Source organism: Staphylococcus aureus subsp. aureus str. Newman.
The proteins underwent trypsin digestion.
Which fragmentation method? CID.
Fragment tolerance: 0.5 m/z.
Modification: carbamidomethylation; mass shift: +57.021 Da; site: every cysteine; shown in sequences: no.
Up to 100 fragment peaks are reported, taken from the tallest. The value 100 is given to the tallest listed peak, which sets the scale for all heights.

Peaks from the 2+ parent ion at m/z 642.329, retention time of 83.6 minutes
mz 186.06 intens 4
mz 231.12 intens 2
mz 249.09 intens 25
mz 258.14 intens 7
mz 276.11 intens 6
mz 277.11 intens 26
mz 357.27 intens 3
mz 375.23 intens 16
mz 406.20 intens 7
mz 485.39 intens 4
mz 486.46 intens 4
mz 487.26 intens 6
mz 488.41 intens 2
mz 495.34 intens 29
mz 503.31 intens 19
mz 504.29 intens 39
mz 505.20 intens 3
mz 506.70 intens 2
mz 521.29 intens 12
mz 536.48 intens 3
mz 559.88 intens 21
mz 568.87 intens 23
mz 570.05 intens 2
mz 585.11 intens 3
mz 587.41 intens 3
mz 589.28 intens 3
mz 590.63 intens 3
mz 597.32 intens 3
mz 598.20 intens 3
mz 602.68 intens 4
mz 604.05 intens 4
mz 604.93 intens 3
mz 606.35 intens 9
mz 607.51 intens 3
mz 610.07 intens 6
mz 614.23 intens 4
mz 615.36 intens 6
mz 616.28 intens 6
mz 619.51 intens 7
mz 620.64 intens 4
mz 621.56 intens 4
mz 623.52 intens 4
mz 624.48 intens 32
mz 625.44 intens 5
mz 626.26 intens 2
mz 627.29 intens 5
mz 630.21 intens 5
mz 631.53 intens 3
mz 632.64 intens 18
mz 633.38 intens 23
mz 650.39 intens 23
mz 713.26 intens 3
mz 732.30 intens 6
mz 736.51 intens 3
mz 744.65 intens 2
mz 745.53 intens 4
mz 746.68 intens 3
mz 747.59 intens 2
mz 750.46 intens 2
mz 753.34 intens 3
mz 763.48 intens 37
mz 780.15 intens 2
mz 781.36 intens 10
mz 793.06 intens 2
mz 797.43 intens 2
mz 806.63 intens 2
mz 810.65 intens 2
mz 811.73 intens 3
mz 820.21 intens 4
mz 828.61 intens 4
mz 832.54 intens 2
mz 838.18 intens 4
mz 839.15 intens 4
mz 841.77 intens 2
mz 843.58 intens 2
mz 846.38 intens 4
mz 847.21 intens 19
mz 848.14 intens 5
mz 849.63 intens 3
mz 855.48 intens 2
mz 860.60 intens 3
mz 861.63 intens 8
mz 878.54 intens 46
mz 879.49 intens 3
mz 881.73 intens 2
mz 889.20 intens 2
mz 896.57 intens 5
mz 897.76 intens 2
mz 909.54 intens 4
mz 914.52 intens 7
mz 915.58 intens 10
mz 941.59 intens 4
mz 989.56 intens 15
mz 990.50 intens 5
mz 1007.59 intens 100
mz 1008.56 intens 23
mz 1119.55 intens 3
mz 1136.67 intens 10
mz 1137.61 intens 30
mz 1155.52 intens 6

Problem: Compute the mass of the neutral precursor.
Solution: The calculation (m/z − 1.00728) × 2 returns 1282.643 Da.

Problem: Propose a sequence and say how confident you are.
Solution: FEEDLFKVEK
Match probability: 99%
Alternatives: none found

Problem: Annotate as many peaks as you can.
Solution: {"a2": 249.09, "y2-18": 258.14, "y2": 276.11, "b2": 277.11, "y3-18": 357.27, "y3": 375.23, "b3": 406.20, "y4-18": 485.39, "y8-18^2": 495.34, "y4": 503.31, "y8^2": 504.29, "b4": 521.29, "y9-18^2": 559.88, "y9^2": 568.87, "a5": 606.35, "b5-18": 616.28, "y5": 650.39, "y6-18": 745.53, "y6": 763.48, "b6": 781.36, "y7-18": 860.60, "y7": 878.54, "y7 isotope": 879.49, "b7": 909.54, "y8-18": 989.56, "y8": 1007.59, "b8": 1008.56, "y9": 1136.67, "b9": 1137.61}

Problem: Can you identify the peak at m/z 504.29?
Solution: The ion observed at m/z 504.29 is y8^2. It represents the last 8 residues (EDLFKVEK), charge 2+.

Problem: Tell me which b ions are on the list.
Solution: b2, b3, b4, b6, b7, b8 and b9.